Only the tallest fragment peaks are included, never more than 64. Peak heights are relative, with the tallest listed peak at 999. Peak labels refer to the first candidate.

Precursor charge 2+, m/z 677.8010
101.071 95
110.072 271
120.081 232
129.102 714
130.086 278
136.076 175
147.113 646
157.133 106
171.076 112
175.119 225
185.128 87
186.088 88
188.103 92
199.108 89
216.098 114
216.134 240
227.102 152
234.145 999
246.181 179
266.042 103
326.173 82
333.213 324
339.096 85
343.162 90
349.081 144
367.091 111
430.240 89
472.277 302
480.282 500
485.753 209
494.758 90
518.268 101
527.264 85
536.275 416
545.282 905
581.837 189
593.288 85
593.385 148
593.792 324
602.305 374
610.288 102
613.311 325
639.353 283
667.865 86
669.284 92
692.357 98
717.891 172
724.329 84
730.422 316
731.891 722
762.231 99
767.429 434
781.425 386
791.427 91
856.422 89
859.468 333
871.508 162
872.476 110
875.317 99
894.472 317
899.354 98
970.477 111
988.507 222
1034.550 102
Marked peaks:
110.072	immonium H
120.081	immonium F
129.102	y1-H2O
130.086	y1-NH3
147.113	y1
188.103	internal-NT-CO
216.098	internal-NT
216.134	y2-H2O
234.145	y2
266.042	b2
333.213	y3
339.096	a3
349.081	b3-H2O
367.091	b3
430.240	y7²⁺
480.282	y4
485.753	y8-H2O²⁺
494.758	y8²⁺
527.264	internal-EHIF
536.275	y9-H2O²⁺
545.282	y9²⁺
593.792	y10-NH3²⁺
602.305	y10²⁺
669.284	p-NH3²⁺
730.422	y6
762.231	b6
859.468	y7
875.317	b7
988.507	y8
Peptide matches:
1) C(triox)NTEEHIFVSK	90%
Calculated monoisotopic mass: 1353.5871 Da
Matched intensity: 58%
Cleavages seen: 10 of 10
Source protein: Lysosome-associated membrane glycoprotein 1 (Lamp1, P11438)
Location: 327-337
Measured neutral mass: 1353.587 Da
Order taken from the database: none

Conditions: The sample under study is from Mus musculus. Sample conditions: genotype: wild type; material: bladder; extract: integral membrane fraction (carbonate-extracted); time: adult. The proteins were cleaved with trypsin.